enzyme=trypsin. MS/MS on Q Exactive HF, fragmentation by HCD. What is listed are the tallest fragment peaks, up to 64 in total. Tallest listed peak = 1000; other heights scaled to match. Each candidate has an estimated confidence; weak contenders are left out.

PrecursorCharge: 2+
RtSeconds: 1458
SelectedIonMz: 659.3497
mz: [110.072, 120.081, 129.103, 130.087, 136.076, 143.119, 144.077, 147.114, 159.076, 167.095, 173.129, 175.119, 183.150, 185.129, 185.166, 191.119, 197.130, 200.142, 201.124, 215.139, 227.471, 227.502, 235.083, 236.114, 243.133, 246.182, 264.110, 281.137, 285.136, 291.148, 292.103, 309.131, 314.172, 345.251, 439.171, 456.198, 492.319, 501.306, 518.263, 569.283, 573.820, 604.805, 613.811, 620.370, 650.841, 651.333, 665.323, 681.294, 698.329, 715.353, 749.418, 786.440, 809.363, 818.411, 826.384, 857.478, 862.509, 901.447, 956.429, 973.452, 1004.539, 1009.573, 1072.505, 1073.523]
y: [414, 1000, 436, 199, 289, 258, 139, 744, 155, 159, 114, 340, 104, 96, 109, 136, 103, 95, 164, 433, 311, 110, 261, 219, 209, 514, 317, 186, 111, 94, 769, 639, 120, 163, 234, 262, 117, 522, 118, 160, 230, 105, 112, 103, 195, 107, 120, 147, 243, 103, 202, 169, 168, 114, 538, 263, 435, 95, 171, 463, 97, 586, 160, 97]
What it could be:
* [Carbamidomethyl]-NHFLEQFVVK - possible, 55%
* NH[Carbamidomethyl]FLEQFVVK - unlikely, 25%
* none of these - unlikely, 20%
Too few site-determining ions to place the modification firmly.
Assignments, taking the likeliest candidate:
mz,ion
147.114,y(1)
246.182,y(2)
345.251,y(3)
492.319,y(4)
620.370,y(5)
749.418,y(6)
862.509,y(7)
1009.573,y(8)
573.820,y(9)++
309.131,b(2)
456.198,b(3)
569.283,b(4)
698.329,b(5)
826.384,b(6)
973.452,b(7)
1072.505,b(8)
129.103,y(1)-H2O
130.087,y(1)-NH3
292.103,b(2)-NH3
439.171,b(3)-NH3
681.294,b(5)-NH3
809.363,b(6)-NH3
956.429,b(7)-NH3
144.077,a(1)
281.137,a(2)
650.841,precursor-NH3++
215.139,int(LE-CO)
243.133,int(LE)
285.136,int(HF)
518.263,int(FLEQ)
110.072,immonium H
120.081,immonium F